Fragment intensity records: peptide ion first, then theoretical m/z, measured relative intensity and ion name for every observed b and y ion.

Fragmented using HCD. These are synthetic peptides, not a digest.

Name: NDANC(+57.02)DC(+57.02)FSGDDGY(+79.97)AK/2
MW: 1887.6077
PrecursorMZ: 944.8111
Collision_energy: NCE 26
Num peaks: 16
147.113 150 y(1)
218.150 150 y(2)
230.077 689 b(2)
301.114 440 b(3)
415.157 230 b(4)
518.201 200 y(4)
575.188 160 b(5)
633.228 130 y(5)
737.736 210 y(12)++
805.276 679 y(7)
830.276 190 y(14)++
892.308 999 y(8)
1039.377 639 y(9)
1199.407 220 y(10)
1314.434 609 y(11)
1474.465 210 y(12)

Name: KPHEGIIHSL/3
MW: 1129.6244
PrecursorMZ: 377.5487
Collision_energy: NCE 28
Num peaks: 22
110.071 999 imm(H)
132.102 180 y(1)
182.111 20 b(3)++
219.134 270 y(2)
226.155 200 b(2)
246.632 20 b(4)++
291.684 10 y(5)++
356.193 330 y(3)
363.214 160 b(3)
453.246 310 y(8)++
456.756 40 b(8)++
469.277 170 y(4)
492.257 20 b(4)
500.272 30 b(9)++
501.772 410 y(9)++
549.278 40 b(5)
582.361 30 y(5)
639.382 130 y(6)
662.362 60 b(6)
768.425 130 y(7)
775.446 90 b(7)
905.484 40 y(8)

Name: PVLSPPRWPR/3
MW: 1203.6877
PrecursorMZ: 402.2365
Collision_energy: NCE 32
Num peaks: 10
175.119 280 y(1)
197.128 140 b(2)
272.172 40 y(2)
404.732 320 y(6)++
448.248 290 y(7)++
458.251 40 y(3)
504.791 999 y(8)++
554.325 769 y(9)++
711.405 50 y(5)
808.458 60 y(6)

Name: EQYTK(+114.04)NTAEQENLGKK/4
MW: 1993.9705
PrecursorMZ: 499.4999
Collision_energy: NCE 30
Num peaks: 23
147.113 240 y(1)
223.160 50 y(4)++
258.108 380 b(2)
275.208 80 y(2)
280.182 80 y(5)++
332.229 589 y(3)
344.703 40 y(6)++
408.732 230 y(7)++
421.172 50 b(3)
439.704 30 b(6)++
445.313 350 y(4)
473.254 609 y(8)++
491.927 80 y(12)+++
508.772 999 y(9)++
525.609 230 y(13)+++
579.964 290 y(14)+++
616.318 639 y(11)++
688.399 460 y(6)
737.386 150 y(12)++
787.910 100 y(13)++
816.457 420 y(7)
945.500 310 y(8)
1016.537 130 y(9)

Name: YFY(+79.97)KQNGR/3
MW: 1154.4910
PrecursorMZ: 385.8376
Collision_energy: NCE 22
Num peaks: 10
232.140 30 y(2)
301.672 20 y(5)++
311.139 30 b(2)
346.183 60 y(3)
423.187 699 y(6)++
474.242 60 y(4)
496.721 999 y(7)++
554.169 10 b(3)
602.337 50 y(5)
682.264 10 b(4)

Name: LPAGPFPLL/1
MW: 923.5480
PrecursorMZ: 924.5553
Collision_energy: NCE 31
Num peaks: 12
211.144 360 b(2)
339.203 60 b(4)
342.239 999 y(3)
436.255 100 b(5)
489.307 90 y(4)
583.324 769 b(6)
586.360 140 y(5)
643.381 240 y(6)
680.377 190 b(7)
714.419 60 y(7)
793.461 260 b(8)
811.471 440 y(8)

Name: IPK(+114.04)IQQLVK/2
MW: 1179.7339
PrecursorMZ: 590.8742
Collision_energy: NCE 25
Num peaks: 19
147.113 60 y(1)
211.144 20 b(2)
246.181 30 y(2)
411.745 20 b(6)++
453.282 50 b(3)
468.287 20 b(7)++
485.806 60 y(7)++
487.324 10 y(4)
517.821 10 b(8)++
534.332 999 y(8)++
566.366 20 b(4)
615.382 40 y(5)
694.425 10 b(5)
728.466 60 y(6)
822.483 30 b(6)
935.567 40 b(7)
970.604 80 y(7)
1034.636 60 b(8)
1067.657 40 y(8)

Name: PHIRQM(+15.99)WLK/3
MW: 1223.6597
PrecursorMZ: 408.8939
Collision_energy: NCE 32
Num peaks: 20
147.113 921 y(1)
235.119 999 b(2)
252.656 39 b(4)++
260.197 298 y(2)
316.685 104 b(5)++
348.203 52 b(3)
390.203 454 b(6)++
439.239 39 y(6)++
446.276 91 y(3)
483.242 169 b(7)++
495.781 402 y(7)++
504.304 52 b(4)
564.311 597 y(8)++
593.312 26 y(4)
632.363 39 b(5)
721.370 39 y(5)
779.398 182 b(6)
877.471 52 y(6)
965.477 39 b(7)
990.555 39 y(7)

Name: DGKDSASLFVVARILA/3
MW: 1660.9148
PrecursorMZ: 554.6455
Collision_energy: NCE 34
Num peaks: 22
203.139 80 y(2)
301.151 20 b(3)
321.719 40 y(6)++
331.143 20 b(7)++
371.253 20 y(7)++
387.685 40 b(8)++
416.178 60 b(4)
461.219 80 b(9)++
472.324 110 y(4)
503.210 30 b(5)
510.753 40 b(10)++
543.361 549 y(5)
574.247 70 b(6)
642.430 999 y(6)
661.279 210 b(7)
673.857 200 b(13)++
730.399 130 b(14)++
741.498 509 y(7)
774.363 450 b(8)
888.567 140 y(8)
921.431 190 b(9)
1020.500 50 b(10)